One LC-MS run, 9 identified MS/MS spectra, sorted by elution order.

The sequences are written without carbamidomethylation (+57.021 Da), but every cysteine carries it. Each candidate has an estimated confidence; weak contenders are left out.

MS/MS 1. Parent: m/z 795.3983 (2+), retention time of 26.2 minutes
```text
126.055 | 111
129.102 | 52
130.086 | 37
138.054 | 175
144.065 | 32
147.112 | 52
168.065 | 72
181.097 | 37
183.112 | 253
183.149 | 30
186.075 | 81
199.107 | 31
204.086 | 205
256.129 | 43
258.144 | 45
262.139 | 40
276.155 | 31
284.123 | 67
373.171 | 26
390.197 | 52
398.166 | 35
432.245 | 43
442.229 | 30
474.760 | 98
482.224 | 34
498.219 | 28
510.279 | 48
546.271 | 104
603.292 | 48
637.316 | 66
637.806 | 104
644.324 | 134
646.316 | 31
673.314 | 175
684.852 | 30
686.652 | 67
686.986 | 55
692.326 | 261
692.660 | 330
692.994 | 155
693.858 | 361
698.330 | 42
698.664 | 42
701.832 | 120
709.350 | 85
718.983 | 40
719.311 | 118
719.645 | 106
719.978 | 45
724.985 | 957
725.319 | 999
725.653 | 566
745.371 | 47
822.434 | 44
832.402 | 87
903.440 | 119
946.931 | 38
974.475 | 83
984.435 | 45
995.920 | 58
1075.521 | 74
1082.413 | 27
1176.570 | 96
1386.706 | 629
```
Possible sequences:
1. LPTTAASTPDAVDK with O-linked sugar of composition HexNAc1 (+203.079 Da); the site is not settled, 90%
Identified fragments: 129.102 is y1-H2O | 130.086 is y1-NH3 | 138.054 is HexNAc fragment oxonium | 144.065 is HexNAc fragment oxonium | 147.112 is y1 | 168.065 is HexNAc-2H2O oxonium | 183.149 is a2 | 186.075 is HexNAc-H2O oxonium | 204.086 is HexNAc oxonium | 262.139 is y2 | 284.123 is PDA internal | 432.245 is y4 | 442.229 is PTTAA internal | 498.219 is PDAVD internal | 637.316 is y13²⁺ | 644.324 is y6 | 693.858 is Y0²⁺ | 745.371 is y7 | 822.434 is b9-H2O | 832.402 is y8 | 903.440 is y9 | 974.475 is y10 | 1075.521 is y11 | 1176.570 is y12 | 1386.706 is Y0

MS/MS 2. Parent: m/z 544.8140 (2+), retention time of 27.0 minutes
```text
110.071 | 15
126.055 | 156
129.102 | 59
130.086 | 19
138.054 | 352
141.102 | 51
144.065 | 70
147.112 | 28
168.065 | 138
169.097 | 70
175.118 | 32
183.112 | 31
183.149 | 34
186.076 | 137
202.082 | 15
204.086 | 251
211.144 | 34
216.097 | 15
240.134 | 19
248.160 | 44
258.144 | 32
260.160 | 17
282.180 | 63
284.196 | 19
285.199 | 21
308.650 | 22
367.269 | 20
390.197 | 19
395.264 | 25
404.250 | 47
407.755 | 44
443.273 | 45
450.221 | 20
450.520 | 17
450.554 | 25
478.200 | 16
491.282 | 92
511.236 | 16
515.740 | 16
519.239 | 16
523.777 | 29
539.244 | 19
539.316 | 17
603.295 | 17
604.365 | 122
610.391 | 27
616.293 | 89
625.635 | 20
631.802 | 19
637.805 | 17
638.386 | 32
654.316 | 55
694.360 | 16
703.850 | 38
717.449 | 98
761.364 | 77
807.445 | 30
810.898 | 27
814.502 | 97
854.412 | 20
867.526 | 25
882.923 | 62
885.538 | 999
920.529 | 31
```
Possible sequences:
1. APIISGVTK + O-linked sugar of composition HexNAc1 (+203.079 Da) (site open), 90%
Identified fragments: 129.102 is y1-H2O | 130.086 is y1-NH3 | 138.054 is HexNAc fragment oxonium | 141.102 is a2 | 144.065 is HexNAc fragment oxonium | 147.112 is y1 | 168.065 is HexNAc-2H2O oxonium | 169.097 is b2 | 183.149 is PI-CO internal | 186.076 is HexNAc-H2O oxonium | 204.086 is HexNAc oxonium | 211.144 is PI internal | 240.134 is ISG-H2O internal | 248.160 is y2 | 258.144 is ISG internal | 282.180 is b3 | 367.269 is a4 | 395.264 is b4 | 404.250 is y4 | 407.755 is y8²⁺ | 443.273 is Y0²⁺ | 491.282 is y5 | 539.316 is b6 | 604.365 is y6 | 610.391 is a7 | 638.386 is b7 | 717.449 is y7 | 814.502 is y8 | 885.538 is Y0

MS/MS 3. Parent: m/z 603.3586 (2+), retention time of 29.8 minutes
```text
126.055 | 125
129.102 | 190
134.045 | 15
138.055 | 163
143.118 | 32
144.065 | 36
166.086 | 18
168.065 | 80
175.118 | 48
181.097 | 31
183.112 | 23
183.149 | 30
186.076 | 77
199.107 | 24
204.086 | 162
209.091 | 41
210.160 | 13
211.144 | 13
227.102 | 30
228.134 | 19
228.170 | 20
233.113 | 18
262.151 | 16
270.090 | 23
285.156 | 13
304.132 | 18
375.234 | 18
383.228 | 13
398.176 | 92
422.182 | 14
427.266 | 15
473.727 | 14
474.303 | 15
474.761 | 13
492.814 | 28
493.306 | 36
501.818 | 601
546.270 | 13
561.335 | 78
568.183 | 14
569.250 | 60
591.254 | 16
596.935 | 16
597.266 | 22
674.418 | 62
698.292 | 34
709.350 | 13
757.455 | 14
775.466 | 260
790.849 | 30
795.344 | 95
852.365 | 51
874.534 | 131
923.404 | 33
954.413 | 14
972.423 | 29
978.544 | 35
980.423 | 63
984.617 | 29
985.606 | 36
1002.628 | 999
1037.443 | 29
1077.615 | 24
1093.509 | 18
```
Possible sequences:
1. KVTLSVLSR with O-linked sugar of composition HexNAc1 (+203.079 Da) (unlocalised), 90%
Identified fragments: 138.055 is HexNAc fragment oxonium | 144.065 is HexNAc fragment oxonium | 168.065 is HexNAc-2H2O oxonium | 175.118 is y1 | 186.076 is HexNAc-H2O oxonium | 204.086 is HexNAc oxonium | 210.160 is b2-H2O | 211.144 is b2-NH3 | 228.170 is b2 | 262.151 is y2 | 375.234 is y3 | 474.303 is y4 | 501.818 is Y0²⁺ | 561.335 is y5 | 674.418 is y6 | 757.455 is y7-H2O | 775.466 is y7 | 874.534 is y8 | 1002.628 is Y0

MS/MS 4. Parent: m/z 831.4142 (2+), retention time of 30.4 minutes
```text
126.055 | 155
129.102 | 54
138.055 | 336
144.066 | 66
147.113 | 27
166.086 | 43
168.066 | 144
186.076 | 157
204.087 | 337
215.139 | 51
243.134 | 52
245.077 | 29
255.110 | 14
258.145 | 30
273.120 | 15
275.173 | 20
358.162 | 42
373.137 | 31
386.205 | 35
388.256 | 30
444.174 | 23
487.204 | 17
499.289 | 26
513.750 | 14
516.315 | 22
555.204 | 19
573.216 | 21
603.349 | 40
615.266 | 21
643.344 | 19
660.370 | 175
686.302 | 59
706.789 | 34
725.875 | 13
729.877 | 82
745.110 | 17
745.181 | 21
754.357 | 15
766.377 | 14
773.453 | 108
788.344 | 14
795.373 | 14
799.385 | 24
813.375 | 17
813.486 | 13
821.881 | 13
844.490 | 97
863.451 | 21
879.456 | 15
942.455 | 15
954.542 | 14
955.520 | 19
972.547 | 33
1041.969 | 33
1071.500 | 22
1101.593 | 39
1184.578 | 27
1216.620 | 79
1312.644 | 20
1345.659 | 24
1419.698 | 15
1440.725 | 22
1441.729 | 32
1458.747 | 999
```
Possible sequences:
1. IEDEQALGS(O-HexNAc1)QLQK, 90%
Mods: O-linked sugar of composition HexNAc1 on S9
Explained intensity: 85%
Protein's organism: Homo sapiens
Identified fragments: 129.102 is y1-H2O | 138.055 is HexNAc fragment oxonium | 144.066 is HexNAc fragment oxonium | 147.113 is y1 | 168.066 is HexNAc-2H2O oxonium | 186.076 is HexNAc-H2O oxonium | 204.087 is HexNAc oxonium | 215.139 is a2 | 243.134 is b2 | 245.077 is ED internal | 255.110 is GSQ-H2O internal | 258.145 is y2-NH3 | 273.120 is GSQ internal | 275.173 is y2 | 358.162 is b3 | 373.137 is DEQ internal | 386.205 is LGSQ internal | 388.256 is y3 | 444.174 is DEQA internal | 487.204 is b4 | 499.289 is y4-NH3 | 516.315 is y4 | 603.349 is y5 | 615.266 is b5 | 643.344 is y6-NH3 | 660.370 is y6 | 686.302 is b6 | 729.877 is Y0²⁺ | 773.453 is y7 | 799.385 is b7 | 844.490 is y8 | 954.542 is y9-H2O | 955.520 is y9-NH3 | 972.547 is y9 | 1071.500 is b10 | 1101.593 is y10 | 1184.578 is b11 | 1216.620 is y11 | 1312.644 is b12 | 1345.659 is y12 | 1458.747 is Y0

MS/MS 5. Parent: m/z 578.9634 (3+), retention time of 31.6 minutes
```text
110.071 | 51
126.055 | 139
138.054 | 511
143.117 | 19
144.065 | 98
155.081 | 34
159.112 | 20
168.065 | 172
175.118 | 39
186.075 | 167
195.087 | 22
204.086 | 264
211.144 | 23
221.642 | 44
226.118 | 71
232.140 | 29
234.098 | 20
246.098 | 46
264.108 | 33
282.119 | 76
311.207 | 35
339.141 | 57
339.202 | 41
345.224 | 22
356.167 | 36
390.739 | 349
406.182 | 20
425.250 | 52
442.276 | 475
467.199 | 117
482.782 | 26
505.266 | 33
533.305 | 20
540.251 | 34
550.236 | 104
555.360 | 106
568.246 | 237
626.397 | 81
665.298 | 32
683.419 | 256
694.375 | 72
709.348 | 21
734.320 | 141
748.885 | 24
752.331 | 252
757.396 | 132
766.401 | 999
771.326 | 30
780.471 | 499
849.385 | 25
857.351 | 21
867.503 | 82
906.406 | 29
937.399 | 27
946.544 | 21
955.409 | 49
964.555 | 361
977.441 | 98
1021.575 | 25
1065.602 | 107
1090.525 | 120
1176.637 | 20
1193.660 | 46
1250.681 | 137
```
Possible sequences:
1. GSHGQTPSPGALPLGR + O-linked sugar of composition HexNAc1 (+203.079 Da) (site open), 90%
Identified fragments: 110.071 is Imm-H | 138.054 is HexNAc fragment oxonium | 144.065 is HexNAc fragment oxonium | 155.081 is PG internal | 168.065 is HexNAc-2H2O oxonium | 175.118 is y1 | 186.075 is HexNAc-H2O oxonium | 195.087 is HG internal | 204.086 is HexNAc oxonium | 211.144 is LP internal | 221.642 is y4²⁺ | 226.118 is PGA internal | 232.140 is y2 | 264.108 is b3-H2O | 282.119 is b3 | 339.141 is b4 | 339.202 is PGAL internal | 345.224 is y3 | 390.739 is y8²⁺ | 425.250 is y4-NH3 | 442.276 is y4 | 467.199 is b5 | 482.782 is y10²⁺ | 533.305 is y11²⁺ | 540.251 is a6 | 550.236 is b6-H2O | 555.360 is y5 | 568.246 is b6 | 626.397 is y6 | 665.298 is b7 | 683.419 is y7 | 694.375 is y14²⁺ | 734.320 is b8-H2O | 752.331 is b8 | 766.401 is Y0²⁺ | 780.471 is y8 | 849.385 is b9 | 867.503 is y9 | 906.406 is b10 | 946.544 is y10-H2O | 964.555 is y10 | 977.441 is b11 | 1065.602 is y11 | 1090.525 is b12 | 1176.637 is y12-NH3 | 1193.660 is y12 | 1250.681 is y13

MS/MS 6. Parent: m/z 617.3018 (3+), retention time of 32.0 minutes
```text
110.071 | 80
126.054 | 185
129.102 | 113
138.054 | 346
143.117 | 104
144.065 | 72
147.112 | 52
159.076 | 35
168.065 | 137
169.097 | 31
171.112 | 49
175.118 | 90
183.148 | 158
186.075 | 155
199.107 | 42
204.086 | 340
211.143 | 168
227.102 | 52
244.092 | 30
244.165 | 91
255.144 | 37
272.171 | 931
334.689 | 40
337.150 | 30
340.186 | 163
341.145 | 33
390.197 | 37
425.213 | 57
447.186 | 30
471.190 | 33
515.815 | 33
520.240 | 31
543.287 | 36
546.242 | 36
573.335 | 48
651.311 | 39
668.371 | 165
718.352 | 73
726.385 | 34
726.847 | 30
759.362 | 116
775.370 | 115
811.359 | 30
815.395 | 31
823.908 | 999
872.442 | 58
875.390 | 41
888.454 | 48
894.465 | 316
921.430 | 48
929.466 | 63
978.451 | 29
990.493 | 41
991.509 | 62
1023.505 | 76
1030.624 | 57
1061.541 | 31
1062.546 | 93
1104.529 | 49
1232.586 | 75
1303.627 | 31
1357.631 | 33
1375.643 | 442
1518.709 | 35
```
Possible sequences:
1. KSQAGASELGPFSDPR + O-linked sugar of composition HexNAc1 (+203.079 Da) (site open), 90%
Identified fragments: 138.054 is HexNAc fragment oxonium | 143.117 is LG-CO internal | 144.065 is HexNAc fragment oxonium | 159.076 is AS internal | 168.065 is HexNAc-2H2O oxonium | 171.112 is LG internal | 175.118 is y1 | 186.075 is HexNAc-H2O oxonium | 199.107 is b2-NH3 | 204.086 is HexNAc oxonium | 255.144 is y2-NH3 | 272.171 is y2 | 447.186 is PFSD internal | 543.287 is b6 | 718.352 is y6 | 759.362 is b8 | 775.370 is y7 | 823.908 is Y0²⁺ | 872.442 is b9 | 888.454 is y8 | 929.466 is b10 | 1104.529 is y10 | 1232.586 is y12 | 1303.627 is y13 | 1357.631 is b14-H2O | 1375.643 is b14 | 1518.709 is y15

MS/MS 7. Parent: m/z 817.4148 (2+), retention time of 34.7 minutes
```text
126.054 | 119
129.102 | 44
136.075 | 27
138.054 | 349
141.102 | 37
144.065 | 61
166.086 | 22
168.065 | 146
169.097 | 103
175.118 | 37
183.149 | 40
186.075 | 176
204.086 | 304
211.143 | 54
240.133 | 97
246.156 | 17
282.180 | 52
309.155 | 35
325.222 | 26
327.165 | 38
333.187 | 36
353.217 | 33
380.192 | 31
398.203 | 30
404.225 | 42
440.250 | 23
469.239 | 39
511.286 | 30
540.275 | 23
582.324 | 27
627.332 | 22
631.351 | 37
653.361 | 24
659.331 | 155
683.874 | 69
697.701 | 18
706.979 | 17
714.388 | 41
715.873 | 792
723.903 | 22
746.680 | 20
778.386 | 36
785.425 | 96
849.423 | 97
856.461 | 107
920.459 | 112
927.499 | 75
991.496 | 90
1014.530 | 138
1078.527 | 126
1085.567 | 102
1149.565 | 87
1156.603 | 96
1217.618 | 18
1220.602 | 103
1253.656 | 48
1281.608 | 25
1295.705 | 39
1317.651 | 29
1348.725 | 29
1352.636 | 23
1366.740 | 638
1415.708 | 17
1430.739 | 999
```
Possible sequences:
1. IPAASAAAM(ox)NLASAR, carrying O-linked sugar of composition HexNAc1 (+203.079 Da) at an undetermined site, 90%
Identified fragments: 138.054 is HexNAc fragment oxonium | 141.102 is PA-CO internal | 144.065 is HexNAc fragment oxonium | 168.065 is HexNAc-2H2O oxonium | 169.097 is PA internal | 175.118 is y1 | 183.149 is a2 | 186.075 is HexNAc-H2O oxonium | 204.086 is HexNAc oxonium | 211.143 is b2 | 240.133 is PAA internal | 246.156 is y2 | 282.180 is b3 | 325.222 is a4 | 327.165 is PAAS internal | 333.187 is y3 | 353.217 is b4 | 398.203 is PAASA internal | 404.225 is y4 | 440.250 is b5 | 469.239 is PAASAA internal | 511.286 is b6 | 582.324 is b7 | 627.332 is y14-CH4SO²⁺ | 631.351 is y6 | 653.361 is b8 | 659.331 is y14²⁺ | 714.388 is y7-CH4SO | 715.873 is Y0²⁺ | 778.386 is y7 | 785.425 is y8-CH4SO | 849.423 is y8 | 856.461 is y9-CH4SO | 920.459 is y9 | 927.499 is y10-CH4SO | 991.496 is y10 | 1014.530 is y11-CH4SO | 1078.527 is y11 | 1085.567 is y12-CH4SO | 1149.565 is y12 | 1156.603 is y13-CH4SO | 1220.602 is y13 | 1253.656 is y14-CH4SO | 1317.651 is y14 | 1430.739 is Y0

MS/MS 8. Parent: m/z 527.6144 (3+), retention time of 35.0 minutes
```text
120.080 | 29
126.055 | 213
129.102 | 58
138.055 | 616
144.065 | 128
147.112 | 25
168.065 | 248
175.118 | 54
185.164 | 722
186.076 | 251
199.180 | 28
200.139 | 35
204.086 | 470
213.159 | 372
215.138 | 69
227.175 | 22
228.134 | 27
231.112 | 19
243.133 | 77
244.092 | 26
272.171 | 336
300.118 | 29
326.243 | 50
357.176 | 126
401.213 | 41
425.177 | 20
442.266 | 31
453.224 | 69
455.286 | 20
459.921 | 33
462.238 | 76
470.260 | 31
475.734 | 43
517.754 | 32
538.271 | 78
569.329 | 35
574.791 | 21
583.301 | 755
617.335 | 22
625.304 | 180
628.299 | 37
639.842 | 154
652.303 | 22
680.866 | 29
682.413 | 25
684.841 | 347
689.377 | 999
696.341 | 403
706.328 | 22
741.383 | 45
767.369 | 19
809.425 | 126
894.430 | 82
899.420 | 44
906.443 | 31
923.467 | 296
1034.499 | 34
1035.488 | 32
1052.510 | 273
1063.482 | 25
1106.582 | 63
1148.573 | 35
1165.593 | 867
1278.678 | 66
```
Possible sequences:
1. VILENIAS(O-HexNAc1)HEPR, 90%
Mods: O-linked sugar of composition HexNAc1 on S8
Explained intensity: 87%
Protein's organism: Homo sapiens
Identified fragments: 138.055 is HexNAc fragment oxonium | 144.065 is HexNAc fragment oxonium | 168.065 is HexNAc-2H2O oxonium | 175.118 is y1 | 185.164 is a2 | 186.076 is HexNAc-H2O oxonium | 199.180 is IL-CO internal | 200.139 is NI-CO internal | 204.086 is HexNAc oxonium | 213.159 is b2 | 215.138 is LE-CO internal | 227.175 is IL internal | 228.134 is NI internal | 243.133 is LE internal | 244.092 is EN internal | 272.171 is y2 | 326.243 is b3 | 357.176 is LEN internal | 401.213 is y3 | 425.177 is ASHE internal | 455.286 is b4 | 459.921 is Y0³⁺ | 462.238 is y8²⁺ | 470.260 is ILEN internal | 517.754 is y9-H2O²⁺ | 538.271 is y4 | 569.329 is b5 | 574.791 is y10-NH3²⁺ | 583.301 is y10²⁺ | 625.304 is y5 | 639.842 is y11²⁺ | 682.413 is b6 | 689.377 is Y0²⁺ | 696.341 is y6 | 809.425 is y7 | 906.443 is y8-NH3 | 923.467 is y8 | 1034.499 is y9-H2O | 1035.488 is y9-NH3 | 1052.510 is y9 | 1106.582 is b10 | 1148.573 is y10-NH3 | 1165.593 is y10 | 1278.678 is y11

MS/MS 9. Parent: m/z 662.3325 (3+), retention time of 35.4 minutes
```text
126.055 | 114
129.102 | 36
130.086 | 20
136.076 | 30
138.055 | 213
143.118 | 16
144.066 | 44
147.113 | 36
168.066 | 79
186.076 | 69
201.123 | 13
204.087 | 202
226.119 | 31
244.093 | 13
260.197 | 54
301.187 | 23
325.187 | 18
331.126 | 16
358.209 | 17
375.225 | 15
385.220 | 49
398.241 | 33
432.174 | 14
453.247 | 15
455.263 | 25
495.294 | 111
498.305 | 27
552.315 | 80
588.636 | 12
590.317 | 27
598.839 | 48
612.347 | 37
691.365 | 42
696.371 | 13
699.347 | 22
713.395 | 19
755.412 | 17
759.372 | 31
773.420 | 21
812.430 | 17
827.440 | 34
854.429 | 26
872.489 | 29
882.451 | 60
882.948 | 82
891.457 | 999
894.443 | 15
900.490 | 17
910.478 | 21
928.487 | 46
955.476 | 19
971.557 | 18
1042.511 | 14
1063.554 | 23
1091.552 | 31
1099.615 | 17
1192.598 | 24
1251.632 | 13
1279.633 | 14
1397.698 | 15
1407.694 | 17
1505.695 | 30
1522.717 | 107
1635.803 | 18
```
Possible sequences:
1. RLDINTNTYTSQDLK with O-linked sugar of composition HexNAc1 (+203.079 Da); the site is not settled, 90%
Identified fragments: 129.102 is y1-H2O | 130.086 is y1-NH3 | 136.076 is Imm-Y | 138.055 is HexNAc fragment oxonium | 144.066 is HexNAc fragment oxonium | 147.113 is y1 | 168.066 is HexNAc-2H2O oxonium | 186.076 is HexNAc-H2O oxonium | 204.087 is HexNAc oxonium | 244.093 is QD internal | 260.197 is y2 | 331.126 is SQD internal | 375.225 is y3 | 385.220 is b3 | 432.174 is TSQD internal | 498.305 is b4 | 590.317 is y5 | 612.347 is b5 | 691.365 is y6 | 696.371 is b6-NH3 | 699.347 is y12²⁺ | 713.395 is b6 | 827.440 is b7 | 854.429 is y7 | 891.457 is Y0²⁺ | 900.490 is a8 | 910.478 is b8-H2O | 928.487 is b8 | 955.476 is y8 | 1063.554 is a9 | 1091.552 is b9 | 1192.598 is b10 | 1251.632 is a11 | 1279.633 is b11 | 1397.698 is y12 | 1407.694 is b12 | 1505.695 is b13-NH3 | 1522.717 is b13 | 1635.803 is b14

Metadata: organism=Homo sapiens. Proteins were cut into peptides with trypsin. MS instrument: Orbitrap Fusion Lumos | fragmentation: HCD.